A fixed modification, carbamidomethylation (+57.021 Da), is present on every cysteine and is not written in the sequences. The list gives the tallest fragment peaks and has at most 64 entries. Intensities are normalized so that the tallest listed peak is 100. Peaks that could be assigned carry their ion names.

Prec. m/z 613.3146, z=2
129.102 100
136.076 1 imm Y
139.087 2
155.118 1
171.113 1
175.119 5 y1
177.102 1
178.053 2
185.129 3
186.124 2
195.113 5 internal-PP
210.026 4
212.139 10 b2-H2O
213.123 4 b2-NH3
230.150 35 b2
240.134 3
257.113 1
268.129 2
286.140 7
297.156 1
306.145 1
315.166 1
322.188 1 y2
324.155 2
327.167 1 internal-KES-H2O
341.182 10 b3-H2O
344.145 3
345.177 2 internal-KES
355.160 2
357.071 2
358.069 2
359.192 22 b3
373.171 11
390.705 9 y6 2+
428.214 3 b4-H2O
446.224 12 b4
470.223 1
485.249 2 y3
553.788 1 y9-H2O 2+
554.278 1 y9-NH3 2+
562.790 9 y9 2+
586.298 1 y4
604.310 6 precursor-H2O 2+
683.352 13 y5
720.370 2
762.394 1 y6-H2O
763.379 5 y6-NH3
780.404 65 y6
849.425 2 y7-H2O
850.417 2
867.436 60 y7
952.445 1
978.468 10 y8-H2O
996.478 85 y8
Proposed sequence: TKESPPTYFR
Chance of being right: 99%
PTMs: none
Formula: C56H84N14O17
Mass error: +0.6 ppm
Matched intensity: 70%
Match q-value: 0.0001

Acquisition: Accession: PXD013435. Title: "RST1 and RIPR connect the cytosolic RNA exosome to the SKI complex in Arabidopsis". Species sampled: Arabidopsis thaliana. Sample conditions: strain: Col-0; material: flower buds. Protein digestion was performed with trypsin. Spectrometer: Q Exactive.